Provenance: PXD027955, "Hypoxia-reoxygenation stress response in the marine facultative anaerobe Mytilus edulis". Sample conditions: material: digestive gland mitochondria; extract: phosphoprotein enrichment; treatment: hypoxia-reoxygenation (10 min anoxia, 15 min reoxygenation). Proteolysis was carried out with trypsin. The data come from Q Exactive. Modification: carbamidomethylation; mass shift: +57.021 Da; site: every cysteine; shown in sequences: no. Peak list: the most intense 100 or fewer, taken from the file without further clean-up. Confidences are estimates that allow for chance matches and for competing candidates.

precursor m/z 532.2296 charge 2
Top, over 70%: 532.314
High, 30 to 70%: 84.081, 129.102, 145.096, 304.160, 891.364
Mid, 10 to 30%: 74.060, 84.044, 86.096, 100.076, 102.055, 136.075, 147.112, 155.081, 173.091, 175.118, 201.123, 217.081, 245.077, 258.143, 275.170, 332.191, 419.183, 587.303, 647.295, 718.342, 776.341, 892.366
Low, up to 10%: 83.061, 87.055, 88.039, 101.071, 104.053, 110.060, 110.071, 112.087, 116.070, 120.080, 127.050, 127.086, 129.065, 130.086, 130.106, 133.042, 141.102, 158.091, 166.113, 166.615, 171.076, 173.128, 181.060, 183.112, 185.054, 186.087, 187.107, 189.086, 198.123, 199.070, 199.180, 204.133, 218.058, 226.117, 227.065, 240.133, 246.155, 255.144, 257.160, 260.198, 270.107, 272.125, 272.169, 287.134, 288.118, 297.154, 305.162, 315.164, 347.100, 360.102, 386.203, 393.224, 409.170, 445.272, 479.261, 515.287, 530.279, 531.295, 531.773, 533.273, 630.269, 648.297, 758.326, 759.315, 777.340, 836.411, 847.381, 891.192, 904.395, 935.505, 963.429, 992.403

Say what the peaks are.
T immonium 74.060, E-H2O immonium 84.044, L/I immonium 86.096, D immonium 88.039, E immonium 102.055, R-NH3 immonium 112.087, a(2) 145.096, b(2)-H2O 155.081, y(1)-NH3 158.091, b(2) 173.091, y(1) 175.118, b(3)-H2O 270.107, y(2)-NH3 287.134, b(3) 288.118, y(2) 304.160, y(2) M+1 305.162, int(DED) 360.102, y(3) 419.183, y(5)-NH3 630.269, y(5) 647.295, y(5) M+1 648.297, y(6)-H2O 758.326, y(6)-NH3 759.315, y(6) 776.341, y(6) M+1 777.340, y(7) 891.364, y(7) M+1 892.366, y(8) 992.403

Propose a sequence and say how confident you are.
ATDEDLDER (prob. 99%)

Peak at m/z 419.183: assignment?
The signal at m/z 419.183 is annotated y(3): the last 3 residues (DER), charge 1+.

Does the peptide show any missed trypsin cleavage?
No missed cleavages.

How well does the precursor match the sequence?
m/z calculated: 532.2306. Resulting error: -1.8 ppm.